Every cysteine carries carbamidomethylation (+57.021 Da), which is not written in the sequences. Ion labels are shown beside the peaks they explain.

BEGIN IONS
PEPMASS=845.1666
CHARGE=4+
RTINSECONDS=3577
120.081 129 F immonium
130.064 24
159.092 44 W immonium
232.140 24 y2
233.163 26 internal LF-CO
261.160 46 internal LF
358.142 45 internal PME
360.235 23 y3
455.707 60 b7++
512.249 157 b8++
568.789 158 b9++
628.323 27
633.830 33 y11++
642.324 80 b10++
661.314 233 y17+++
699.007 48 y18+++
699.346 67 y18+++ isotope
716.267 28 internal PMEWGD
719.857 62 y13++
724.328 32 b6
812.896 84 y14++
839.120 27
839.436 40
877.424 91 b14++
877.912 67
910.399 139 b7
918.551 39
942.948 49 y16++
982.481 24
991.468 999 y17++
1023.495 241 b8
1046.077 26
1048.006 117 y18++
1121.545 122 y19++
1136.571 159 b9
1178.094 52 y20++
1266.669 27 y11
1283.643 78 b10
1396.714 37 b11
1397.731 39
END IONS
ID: IHQDETWILFLPMEWGDSGVYQCVIKGR
How sure: 90%
Mods: only the fixed ones
Calculated mass: 3376.6373 Da
Precursor mass error: +0.0 ppm
Intensity explained: 92%
Measured neutral mass: 3376.637 Da
Residues the ladder does not order: I1-T6, M13-E14, G16-D17, S18-I25, G27-R28

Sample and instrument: Conditions of this sample: run type: standard. The fragmentation method was HCD. No biological sample was used; the peptides were synthesised.